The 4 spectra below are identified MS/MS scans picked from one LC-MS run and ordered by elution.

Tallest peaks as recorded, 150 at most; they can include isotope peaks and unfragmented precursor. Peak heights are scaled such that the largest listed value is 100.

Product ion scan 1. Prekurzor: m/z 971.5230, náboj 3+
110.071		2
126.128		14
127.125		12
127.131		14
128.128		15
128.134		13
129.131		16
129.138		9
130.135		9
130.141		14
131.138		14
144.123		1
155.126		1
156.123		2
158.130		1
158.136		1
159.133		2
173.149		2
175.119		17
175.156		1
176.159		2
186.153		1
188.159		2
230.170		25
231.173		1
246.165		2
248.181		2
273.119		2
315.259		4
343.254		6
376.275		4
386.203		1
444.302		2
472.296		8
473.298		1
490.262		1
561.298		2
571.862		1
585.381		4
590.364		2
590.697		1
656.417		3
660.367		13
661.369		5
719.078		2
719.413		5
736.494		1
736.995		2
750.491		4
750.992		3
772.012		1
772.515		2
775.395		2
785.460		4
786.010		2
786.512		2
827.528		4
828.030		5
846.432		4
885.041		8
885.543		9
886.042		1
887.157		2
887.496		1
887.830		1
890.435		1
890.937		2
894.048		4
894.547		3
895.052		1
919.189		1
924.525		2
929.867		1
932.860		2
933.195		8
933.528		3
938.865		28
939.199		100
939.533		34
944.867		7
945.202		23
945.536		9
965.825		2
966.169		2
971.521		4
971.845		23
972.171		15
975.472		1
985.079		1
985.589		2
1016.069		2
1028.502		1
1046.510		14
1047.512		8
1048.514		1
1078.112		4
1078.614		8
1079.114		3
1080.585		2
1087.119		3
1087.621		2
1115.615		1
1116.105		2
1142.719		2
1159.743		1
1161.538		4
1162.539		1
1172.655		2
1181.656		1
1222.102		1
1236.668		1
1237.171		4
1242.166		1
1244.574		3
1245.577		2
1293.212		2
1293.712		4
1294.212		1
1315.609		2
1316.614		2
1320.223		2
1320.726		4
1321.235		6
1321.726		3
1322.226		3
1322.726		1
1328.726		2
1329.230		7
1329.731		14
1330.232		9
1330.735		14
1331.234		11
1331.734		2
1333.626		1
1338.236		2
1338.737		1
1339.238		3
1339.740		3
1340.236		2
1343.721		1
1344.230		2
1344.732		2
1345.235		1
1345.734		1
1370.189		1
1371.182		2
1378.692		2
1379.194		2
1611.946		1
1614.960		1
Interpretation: [TMT6plex]-LELAEK[TMT6plex]K[TMT6plex]ATDAEADVAS[Phospho]LN[Deamidated]R, probable
Molecular formula: C114[13C]12H214N28[15N]3O44P; Bond coverage: 11 of 19
Annotated peaks:
reporter: 126.128
reporter: 127.125
reporter: 127.131
reporter: 128.128
reporter: 128.134
reporter: 129.131
reporter: 129.138
reporter: 130.135
reporter: 130.141
reporter: 131.138
y1: 175.119
tag ion: 230.170
tag ion isotope: 231.173
y2-NH3: 273.119
a1: 315.259
b1: 343.254
y3-NH3: 386.203
a2: 444.302
b2: 472.296
b2 isotope: 473.298
b6 2+: 571.862
b3: 585.381
b4: 656.417
b7 2+: 750.491
b7 2+ isotope: 750.992
b5: 785.460
b8 2+: 786.010
b8 2+ isotope: 786.512
b9-H2O 2+: 827.528
b9-H2O 2+ isotope: 828.030
b10-H2O 2+: 885.041
b10-H2O 2+ isotope: 885.543
b10-H2O 2+ 2nd isotope: 886.042
b10 2+: 894.048
b10 2+ isotope: 894.547
b10 2+ 2nd isotope: 895.052
precursor-H3PO4 3+: 938.865
precursor 3+: 971.521
b12-H2O 2+: 985.079
b12-H2O 2+ isotope: 985.589
y10-H3PO4: 1028.502
b14-H2O 2+: 1078.112
b14-NH3 2+: 1078.614
b14-NH3 2+ isotope: 1079.114
b14 2+: 1087.119
b14 2+ isotope: 1087.621
y17-H3PO4 2+: 1115.615
b6: 1142.719
y19-H3PO4 2+: 1236.668
y19-H3PO4 2+ isotope: 1237.171
y12-H3PO4: 1244.574
y12-H3PO4 isotope: 1245.577
y13-H3PO4: 1315.609
y13-H3PO4 isotope: 1316.614
b19-H3PO4 2+: 1320.726
b19-H3PO4 2+ isotope: 1321.235
b19-H3PO4 2+ 2nd isotope: 1321.726
b19-H3PO4 2+ 3rd isotope: 1322.226

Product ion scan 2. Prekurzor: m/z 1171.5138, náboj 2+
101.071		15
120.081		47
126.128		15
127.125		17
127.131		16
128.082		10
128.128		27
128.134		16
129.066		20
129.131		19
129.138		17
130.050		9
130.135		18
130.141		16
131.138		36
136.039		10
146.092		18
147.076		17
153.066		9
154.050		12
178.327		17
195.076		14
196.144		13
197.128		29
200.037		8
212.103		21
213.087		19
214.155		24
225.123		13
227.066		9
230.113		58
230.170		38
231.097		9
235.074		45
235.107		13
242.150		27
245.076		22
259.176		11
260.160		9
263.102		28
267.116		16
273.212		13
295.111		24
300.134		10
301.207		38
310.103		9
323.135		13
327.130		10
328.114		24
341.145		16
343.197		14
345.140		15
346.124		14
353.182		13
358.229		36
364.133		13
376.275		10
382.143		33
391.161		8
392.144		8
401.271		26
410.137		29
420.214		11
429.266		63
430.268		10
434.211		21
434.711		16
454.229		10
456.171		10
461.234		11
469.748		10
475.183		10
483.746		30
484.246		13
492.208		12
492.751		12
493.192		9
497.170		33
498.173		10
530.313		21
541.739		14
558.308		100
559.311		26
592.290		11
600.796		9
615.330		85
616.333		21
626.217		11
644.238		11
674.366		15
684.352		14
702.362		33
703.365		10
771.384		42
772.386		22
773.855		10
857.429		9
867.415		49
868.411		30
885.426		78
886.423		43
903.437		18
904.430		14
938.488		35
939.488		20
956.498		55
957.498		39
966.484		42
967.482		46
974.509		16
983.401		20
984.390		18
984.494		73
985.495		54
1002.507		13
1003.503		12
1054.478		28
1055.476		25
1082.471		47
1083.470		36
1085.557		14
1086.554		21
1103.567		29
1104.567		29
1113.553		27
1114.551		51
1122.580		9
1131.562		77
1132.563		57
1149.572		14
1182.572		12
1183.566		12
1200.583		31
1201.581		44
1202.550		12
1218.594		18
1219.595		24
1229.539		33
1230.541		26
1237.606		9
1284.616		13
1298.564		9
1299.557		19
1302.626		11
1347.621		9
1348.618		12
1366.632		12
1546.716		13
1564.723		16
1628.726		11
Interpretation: [TMT6plex]-AGAEGSS[Phospho]NVFSM[Oxidation]FDQTQIQ, probable
Molecular formula: C93[13C]4H150N24[15N]O38PS; Bond coverage: 11 of 18
Annotated peaks:
imm(Q): 101.071
imm(F): 120.081
reporter: 126.128
reporter: 127.125
reporter: 127.131
reporter: 128.128
reporter: 128.134
y1-H2O: 129.066
reporter: 129.131
reporter: 129.138
reporter: 130.135
reporter: 130.141
reporter: 131.138
y1: 147.076
tag ion: 230.170
y2-H2O: 242.150
y2: 260.160
a1: 273.212
b1: 301.207
internal DQT-H2O: 327.130
internal TQI: 343.197
internal DQT: 345.140
b2: 358.229
internal FSM[Oxidation]-H2O: 364.133
internal FSM[Oxidation]: 382.143
internal FDQ: 391.161
a3: 401.271
internal M[Oxidation]FD: 410.137
b3: 429.266
b3 isotope: 430.268
internal FDQT: 492.208
internal SM[Oxidation]FD: 497.170
internal SM[Oxidation]FD isotope: 498.173
a4: 530.313
b4: 558.308
b4 isotope: 559.311
b5: 615.330
b5 isotope: 616.333
a6: 674.366
b6-H2O: 684.352
b6: 702.362
b6 isotope: 703.365
b7-H3PO4: 771.384
b7-H3PO4 isotope: 772.386
b8-H3PO4: 885.426
b8-H3PO4 isotope: 886.423
b8: 983.401
b9-H3PO4: 984.494
b9-H3PO4 isotope: 985.495
a9: 1054.478
a9 isotope: 1055.476
b9: 1082.471
b9 isotope: 1083.470
b10-H3PO4: 1131.562
b10-H3PO4 isotope: 1132.563
b11-H3PO4: 1218.594
b11-H3PO4 isotope: 1219.595
b10: 1229.539
b10 isotope: 1230.541
b11-H2O: 1298.564

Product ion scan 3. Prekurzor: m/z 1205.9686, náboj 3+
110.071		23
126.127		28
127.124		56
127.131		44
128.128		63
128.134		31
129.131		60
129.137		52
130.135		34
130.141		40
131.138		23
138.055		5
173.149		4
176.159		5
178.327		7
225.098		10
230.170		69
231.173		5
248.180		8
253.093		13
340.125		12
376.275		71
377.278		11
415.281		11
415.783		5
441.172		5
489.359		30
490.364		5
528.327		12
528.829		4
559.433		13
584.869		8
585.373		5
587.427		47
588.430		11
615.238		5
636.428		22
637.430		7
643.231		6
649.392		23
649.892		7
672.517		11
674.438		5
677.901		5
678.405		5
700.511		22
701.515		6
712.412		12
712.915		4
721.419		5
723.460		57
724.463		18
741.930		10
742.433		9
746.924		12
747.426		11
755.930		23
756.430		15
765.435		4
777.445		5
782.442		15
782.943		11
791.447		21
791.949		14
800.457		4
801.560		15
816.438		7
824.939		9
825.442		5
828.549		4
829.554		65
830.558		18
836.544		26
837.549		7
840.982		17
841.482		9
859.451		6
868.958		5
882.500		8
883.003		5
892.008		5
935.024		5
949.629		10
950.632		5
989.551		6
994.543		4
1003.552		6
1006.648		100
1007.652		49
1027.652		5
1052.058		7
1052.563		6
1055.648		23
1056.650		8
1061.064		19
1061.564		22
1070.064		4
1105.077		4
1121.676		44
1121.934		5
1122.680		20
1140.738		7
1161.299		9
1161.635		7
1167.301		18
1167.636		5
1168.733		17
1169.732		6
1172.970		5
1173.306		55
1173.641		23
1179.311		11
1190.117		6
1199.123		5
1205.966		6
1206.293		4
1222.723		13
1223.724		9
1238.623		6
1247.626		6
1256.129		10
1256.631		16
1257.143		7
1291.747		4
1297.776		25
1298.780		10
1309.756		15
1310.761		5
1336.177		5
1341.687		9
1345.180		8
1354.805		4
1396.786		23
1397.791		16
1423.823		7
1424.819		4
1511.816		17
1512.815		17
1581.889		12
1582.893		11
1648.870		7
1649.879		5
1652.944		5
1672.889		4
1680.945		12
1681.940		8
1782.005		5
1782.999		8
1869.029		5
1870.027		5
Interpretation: [TMT6plex]-K[TMT6plex]IEPELEGSSAVTSHDS[Phospho]STN[Deamidated]GLISFIK[TMT6plex] with an M+1 precursor, probable
Molecular formula: C147[13C]12H260N34[15N]3O55P; Bond coverage: 20 of 26
Annotated peaks:
imm(H): 110.071
reporter: 126.127
reporter: 127.124
reporter: 127.131
reporter: 128.128
reporter: 128.134
reporter: 129.131
reporter: 129.137
reporter: 130.135
reporter: 130.141
reporter: 131.138
internal SH: 225.098
tag ion: 230.170
tag ion isotope: 231.173
internal HD: 253.093
internal SHD: 340.125
y1: 376.275
y1 isotope: 377.278
b3 2+: 415.281
b3 2+ isotope: 415.783
internal TSHD: 441.172
y2: 489.359
y2 isotope: 490.364
b5 2+: 528.327
b5 2+ isotope: 528.829
a1: 559.433
b6 2+: 584.869
b6 2+ isotope: 585.373
b1: 587.427
b1 isotope: 588.430
y3: 636.428
y3 isotope: 637.430
b7 2+: 649.392
b7 2+ isotope: 649.892
a2: 672.517
b8 2+: 677.901
b8 2+ isotope: 678.405
b2: 700.511
b2 isotope: 701.515
b9-H2O 2+: 712.412
b9-H2O 2+ isotope: 712.915
b9 2+: 721.419
y4: 723.460
y4 isotope: 724.463
b10-H2O 2+: 755.930
b10-H2O 2+ isotope: 756.430
b11-H2O 2+: 791.447
b11-H2O 2+ isotope: 791.949
b11 2+: 800.457
a3: 801.560
b3: 829.554
b3 isotope: 830.558
y5: 836.544
y5 isotope: 837.549
b12-H2O 2+: 840.982
b12-H2O 2+ isotope: 841.482
y14-H3PO4 2+: 859.451
b14-H2O 2+: 935.024
y6: 949.629
y6 isotope: 950.632
b15-H2O 2+: 1003.552
y7: 1006.648
y7 isotope: 1007.652
a5: 1027.652
b5: 1055.648
b5 isotope: 1056.650
b16-H2O 2+: 1061.064
b16-H2O 2+ isotope: 1061.564
b16 2+: 1070.064
y8: 1121.676
y8 isotope: 1122.680
a6: 1140.738
b6: 1168.733
b6 isotope: 1169.732
precursor-H3PO4 3+: 1172.970
precursor-H3PO4 3+ isotope: 1173.306
precursor-H3PO4 3+ 2nd isotope: 1173.641
y9: 1222.723
y9 isotope: 1223.724
b20-H3PO4 2+: 1256.129
b20-H3PO4 2+ isotope: 1256.631
b20-H3PO4 2+ 2nd isotope: 1257.143
y10-H2O: 1291.747
b7: 1297.776
b7 isotope: 1298.780
y10: 1309.756
y10 isotope: 1310.761
b8: 1354.805
b9-H2O: 1423.823
b9-H2O isotope: 1424.819
b11-H2O: 1581.889
b11-H2O isotope: 1582.893
b12-H2O: 1680.945
b12-H2O isotope: 1681.940
b13-H2O: 1782.005
b13-NH3: 1782.999
b14-H2O: 1869.029
b14-H2O isotope: 1870.027

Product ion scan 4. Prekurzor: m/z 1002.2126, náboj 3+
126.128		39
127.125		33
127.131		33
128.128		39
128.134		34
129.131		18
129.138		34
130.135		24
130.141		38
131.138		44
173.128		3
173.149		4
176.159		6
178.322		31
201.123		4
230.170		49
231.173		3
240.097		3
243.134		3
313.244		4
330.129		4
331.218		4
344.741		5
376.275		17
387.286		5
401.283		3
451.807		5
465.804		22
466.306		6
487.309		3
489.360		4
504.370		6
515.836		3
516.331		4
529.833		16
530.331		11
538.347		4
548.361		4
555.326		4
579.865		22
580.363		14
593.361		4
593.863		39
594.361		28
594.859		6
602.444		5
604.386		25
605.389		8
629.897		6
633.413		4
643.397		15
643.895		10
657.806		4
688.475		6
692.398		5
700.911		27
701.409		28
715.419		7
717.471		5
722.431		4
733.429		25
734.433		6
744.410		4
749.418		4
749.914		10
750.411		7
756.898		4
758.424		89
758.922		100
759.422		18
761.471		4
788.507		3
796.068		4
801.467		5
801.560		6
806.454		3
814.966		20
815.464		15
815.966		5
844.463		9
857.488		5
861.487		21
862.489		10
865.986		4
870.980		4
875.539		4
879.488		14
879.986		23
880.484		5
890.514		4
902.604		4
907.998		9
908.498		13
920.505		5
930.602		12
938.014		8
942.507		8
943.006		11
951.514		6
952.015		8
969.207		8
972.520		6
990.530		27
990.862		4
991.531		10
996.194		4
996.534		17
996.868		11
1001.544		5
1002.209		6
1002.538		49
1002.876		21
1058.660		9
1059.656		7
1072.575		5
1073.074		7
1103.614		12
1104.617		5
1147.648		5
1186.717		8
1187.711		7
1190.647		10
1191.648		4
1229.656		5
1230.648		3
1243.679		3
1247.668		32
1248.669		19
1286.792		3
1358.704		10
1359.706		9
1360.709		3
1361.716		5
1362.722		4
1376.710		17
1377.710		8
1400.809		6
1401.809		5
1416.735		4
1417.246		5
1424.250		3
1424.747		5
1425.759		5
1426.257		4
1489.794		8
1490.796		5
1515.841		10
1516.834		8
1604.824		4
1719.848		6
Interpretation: [TMT6plex]-TK[TMT6plex]LEQQVDDLEGSLEQEK[Succinyl]K[TMT6plex], probable
Molecular formula: C121[13C]12H221N28[15N]3O46; Bond coverage: 18 of 18
Annotated peaks:
reporter: 126.128
reporter: 127.125
reporter: 127.131
reporter: 128.128
reporter: 128.134
reporter: 129.131
reporter: 129.138
reporter: 130.135
reporter: 130.141
reporter: 131.138
internal SL-CO: 173.128
internal SL: 201.123
tag ion: 230.170
tag ion isotope: 231.173
internal LE: 243.134
internal VDD: 330.129
b1: 331.218
b2 2+: 344.741
y1: 376.275
b3 2+: 401.283
b4 2+: 465.804
b4 2+ isotope: 466.306
b5 2+: 529.833
b5 2+ isotope: 530.331
b6 2+: 593.863
b6 2+ isotope: 594.361
b6 2+ 2nd isotope: 594.859
y2: 604.386
y2 isotope: 605.389
b7 2+: 643.397
b7 2+ isotope: 643.895
b2: 688.475
b8-NH3 2+: 692.398
b8 2+: 700.911
b8 2+ isotope: 701.409
y3-H2O: 715.419
y3: 733.429
y3 isotope: 734.433
b9-H2O 2+: 749.418
b9-NH3 2+: 749.914
b9-NH3 2+ isotope: 750.411
b9 2+: 758.424
b9 2+ isotope: 758.922
b9 2+ 2nd isotope: 759.422
b3: 801.560
b10-NH3 2+: 806.454
b10 2+: 814.966
b10 2+ isotope: 815.464
b10 2+ 2nd isotope: 815.966
y4-NH3: 844.463
y4: 861.487
y4 isotope: 862.489
b11-NH3 2+: 870.980
b11 2+: 879.488
b11 2+ isotope: 879.986
b11 2+ 2nd isotope: 880.484
a4: 902.604
b12 2+: 907.998
b12 2+ isotope: 908.498
b4: 930.602
b13-H2O 2+: 942.507
b13-NH3 2+: 943.006
b13 2+: 951.514
b13 2+ isotope: 952.015
y5-H2O: 972.520
y5: 990.530
y5 isotope: 991.531
precursor-NH3 3+: 996.534
precursor-NH3 3+ isotope: 996.868
precursor 3+: 1002.209
b5: 1058.660
b5 isotope: 1059.656
b15 2+: 1072.575
b15 2+ isotope: 1073.074
y6: 1103.614
y6 isotope: 1104.617
b6: 1186.717
b6 isotope: 1187.711
y7: 1190.647
y7 isotope: 1191.648
y8-H2O: 1229.656
y8: 1247.668
y8 isotope: 1248.669
y9-H2O: 1358.704
y9-H2O isotope: 1359.706
y9-H2O 2nd isotope: 1360.709
y9-H2O 3rd isotope: 1361.716
y9: 1376.710
y9 isotope: 1377.710
b8: 1400.809
b8 isotope: 1401.809
y10: 1489.794
y10 isotope: 1490.796
b9: 1515.841
b9 isotope: 1516.834
y11: 1604.824
y12: 1719.848

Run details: Species of origin: Mus musculus. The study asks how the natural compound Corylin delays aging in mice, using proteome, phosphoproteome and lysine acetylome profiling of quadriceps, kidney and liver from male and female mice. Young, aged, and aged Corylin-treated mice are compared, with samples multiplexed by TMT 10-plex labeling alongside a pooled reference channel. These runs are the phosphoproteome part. The sample: strain: C57BL/6J; material: quadriceps muscle; extract: TiO2 phosphopeptide enrichment (acetyl-lysine flow-through); sex: female; mixed groups: young, aged, aged + Corylin, pooled reference. Enzyme used for proteolysis: trypsin. Spectra from Orbitrap Fusion Lumos.